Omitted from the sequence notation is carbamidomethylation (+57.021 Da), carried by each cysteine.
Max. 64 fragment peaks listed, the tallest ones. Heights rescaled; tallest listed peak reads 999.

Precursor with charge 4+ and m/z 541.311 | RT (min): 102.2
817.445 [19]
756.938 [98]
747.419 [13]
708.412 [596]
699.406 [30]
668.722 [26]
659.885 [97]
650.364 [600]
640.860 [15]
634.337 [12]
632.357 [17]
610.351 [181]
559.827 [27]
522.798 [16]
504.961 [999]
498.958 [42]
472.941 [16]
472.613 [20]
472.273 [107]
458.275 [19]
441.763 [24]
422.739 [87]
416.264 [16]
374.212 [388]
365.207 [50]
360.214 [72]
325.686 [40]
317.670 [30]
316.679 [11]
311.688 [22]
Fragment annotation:
416.264	y3
441.763	y8²⁺
559.827	y10²⁺
610.351	y11²⁺
659.885	y12²⁺
708.412	y13²⁺
472.613	y13³⁺
756.938	y14²⁺
504.961	y14³⁺
668.722	y19³⁺
650.364	b7
325.686	b7²⁺
747.419	b8
374.212	b8²⁺
422.739	b9²⁺
472.273	b10²⁺
522.798	b11²⁺
640.860	b13²⁺
817.445	b17²⁺
699.406	y13-H2O²⁺
632.357	b7-H2O
316.679	b7-H2O²⁺
365.207	b8-H2O²⁺
Potential peptides:
1) SAAHIGLPPVTVHPGQALQLR, 90%
Modified residues: none
Formula: C97H160N30O26
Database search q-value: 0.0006
Protein match: NHL repeat-containing protein 2 (Nhlrc2, Q8BZW8)
Residues: 596-616

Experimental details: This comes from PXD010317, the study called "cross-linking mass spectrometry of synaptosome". Source organism: Mus musculus. The sample: run type: fraction series; strain: C57BL/6; material: cerebellum; extract: synaptosome fraction; treatment: DSSO cross-linking; fraction: SCX fraction 18. Proteolysis was carried out with trypsin. Fragmentation: CID; instrument: LTQ Orbitrap Elite.